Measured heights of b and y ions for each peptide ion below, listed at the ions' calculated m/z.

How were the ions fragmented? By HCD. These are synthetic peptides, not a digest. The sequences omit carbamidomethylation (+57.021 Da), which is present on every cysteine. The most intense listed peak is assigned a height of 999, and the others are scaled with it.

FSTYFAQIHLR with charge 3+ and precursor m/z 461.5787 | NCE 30
175.119 275 y1+
213.135 28 y3++
235.108 205 b2+
288.203 234 y2+
333.706 82 y5++
369.224 264 y6++
425.262 596 y3+
442.759 463 y7++
499.219 25 b4+
524.290 411 y8++
538.346 538 y4+
574.814 82 y9++
618.330 87 y10++
666.405 491 y5+
737.442 999 y6+
884.510 828 y7+
1047.573 139 y8+

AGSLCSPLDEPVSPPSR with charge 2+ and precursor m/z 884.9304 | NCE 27
175.119 46 y1+
216.098 129 b3+
262.151 24 y2+
329.182 97 b4+
359.204 56 y3+
456.257 999 y4+
489.213 60 b5+
543.289 359 y5+
576.245 110 b6+
597.312 126 y11++
640.828 28 y12++
642.357 17 y6+
673.297 25 b7+
720.843 45 y13++
739.410 638 y7+
777.385 16 y14++
786.381 42 b8+
868.452 294 y8+
901.408 72 b9+
983.479 212 y9+
1030.451 142 b10+
1096.563 47 y10+
1193.616 921 y11+
1226.572 53 b12+
1280.648 495 y12+
1313.604 124 b13+
1440.679 218 y13+

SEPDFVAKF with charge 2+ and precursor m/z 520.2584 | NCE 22
166.086 48 y1+
217.082 320 b2+
294.181 19 y2+
314.135 2 b3+
365.218 16 y3+
412.221 999 y7++
437.719 4 b8++
464.287 12 y4+
476.742 3 y8++
576.230 5 b5+
611.355 23 y5+
675.298 9 b6+
726.382 17 y6+
746.336 16 b7+
823.435 540 y7+

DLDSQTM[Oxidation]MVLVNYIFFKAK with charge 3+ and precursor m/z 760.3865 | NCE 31
147.113 173 y1+
218.150 123 y2+
229.118 999 b2+
344.145 551 b3+
346.245 197 y3+
431.177 115 b4+
493.313 150 y4+
640.382 467 y5+
753.466 217 y6+
860.962 474 y14++
1026.021 167 y17++
1030.572 682 y8+
1129.641 511 y9+
1242.724 772 y10+
1341.793 165 y11+
1472.833 169 y12+

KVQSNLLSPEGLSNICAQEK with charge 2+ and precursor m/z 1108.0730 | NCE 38
147.113 111 y1+
228.171 49 b2+
276.155 161 y2+
356.229 221 b3+
404.214 257 y3+
475.251 388 y4+
557.304 84 b5+
635.282 999 y5+
670.388 300 b6+
748.366 289 y6+
783.472 241 b7+
862.409 175 y7+
870.504 345 b8+
949.441 290 y8+
1119.546 261 y10+
1345.642 499 y12+
1432.674 209 y13+

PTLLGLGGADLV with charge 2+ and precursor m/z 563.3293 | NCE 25
118.086 219 y1+
199.108 14 b2+
231.170 151 y2+
312.192 72 b3+
346.197 34 y3+
425.276 116 b4+
474.256 20 y5+
482.297 84 b5+
531.277 144 y6+
595.381 344 b6+
644.361 21 y7+
652.403 35 b7+
701.383 47 y8+
709.424 51 b8+
780.461 55 b9+
814.467 15 y9+
895.488 999 b10+
1008.572 172 b11+

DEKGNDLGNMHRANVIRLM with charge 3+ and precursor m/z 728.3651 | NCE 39
150.058 76 y1+
245.077 96 b2+
263.142 48 y2+
373.172 15 b3+
415.188 61 b8++
419.243 81 y3+
430.193 51 b4+
486.792 70 y8++
532.328 71 y4+
544.236 29 b5+
555.322 138 y9++
620.842 89 y10++
631.396 43 y5+
659.263 40 b6+
677.863 85 y11++
706.374 443 y12++
745.439 80 y6+
762.916 762 y13++
816.476 250 y7+
820.430 195 y14++
877.451 230 y15++
905.962 999 y16++
970.009 113 y17++